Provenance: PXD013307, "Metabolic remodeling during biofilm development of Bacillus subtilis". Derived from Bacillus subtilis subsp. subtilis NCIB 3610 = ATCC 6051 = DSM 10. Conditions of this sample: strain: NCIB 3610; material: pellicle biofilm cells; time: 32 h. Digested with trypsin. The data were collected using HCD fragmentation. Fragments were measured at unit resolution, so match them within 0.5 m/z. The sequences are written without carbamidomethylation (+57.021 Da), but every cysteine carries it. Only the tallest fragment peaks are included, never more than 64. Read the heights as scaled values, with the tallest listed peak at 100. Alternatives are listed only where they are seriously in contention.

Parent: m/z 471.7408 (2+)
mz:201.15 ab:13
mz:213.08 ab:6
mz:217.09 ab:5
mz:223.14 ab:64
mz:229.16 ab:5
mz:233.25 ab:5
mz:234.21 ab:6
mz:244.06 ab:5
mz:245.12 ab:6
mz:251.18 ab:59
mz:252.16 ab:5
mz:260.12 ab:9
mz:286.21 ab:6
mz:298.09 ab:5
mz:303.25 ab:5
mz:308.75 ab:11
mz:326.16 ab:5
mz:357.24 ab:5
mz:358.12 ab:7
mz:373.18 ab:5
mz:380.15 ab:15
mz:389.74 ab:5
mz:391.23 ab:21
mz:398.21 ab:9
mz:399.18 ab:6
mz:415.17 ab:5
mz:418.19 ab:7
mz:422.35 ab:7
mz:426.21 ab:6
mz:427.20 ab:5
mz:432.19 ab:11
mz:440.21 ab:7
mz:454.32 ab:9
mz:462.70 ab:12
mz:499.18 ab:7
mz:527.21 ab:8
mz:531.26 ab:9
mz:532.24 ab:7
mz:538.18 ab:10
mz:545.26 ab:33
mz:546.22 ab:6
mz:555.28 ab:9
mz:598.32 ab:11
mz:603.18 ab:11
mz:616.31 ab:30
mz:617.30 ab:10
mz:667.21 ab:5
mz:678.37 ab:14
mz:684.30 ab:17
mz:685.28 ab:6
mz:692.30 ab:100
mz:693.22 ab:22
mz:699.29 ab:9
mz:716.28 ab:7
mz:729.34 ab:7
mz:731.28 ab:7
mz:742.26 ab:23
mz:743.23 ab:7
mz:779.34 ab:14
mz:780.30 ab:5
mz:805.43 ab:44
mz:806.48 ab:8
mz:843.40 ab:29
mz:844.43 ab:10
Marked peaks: {"391.23": "y3 +PFK", "538.18": "y4 +F", "742.26": "y6 +GM[Oxidation]", "843.40": "y7 +T", "201.15": "b2 +VT", "373.18": "y3-18", "462.70": "precursor-18(2+)", "743.23": "y6 isotope", "844.43": "y7 isotope"}
Call: VTGM[Oxidation]FPFK, 90%
PTMs: oxidation on M4; Precursor mass error: -1.1 ppm; Backbone bonds with an ion: 4 of 7; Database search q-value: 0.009; Source protein: Protein translocase subunit SecA (secA, P28366); Position in protein: 76-83; Organism: Bacillus subtilis; Measured neutral mass: 941.467 Da; Residues whose order the peaks leave open: G3-M4, P6-K8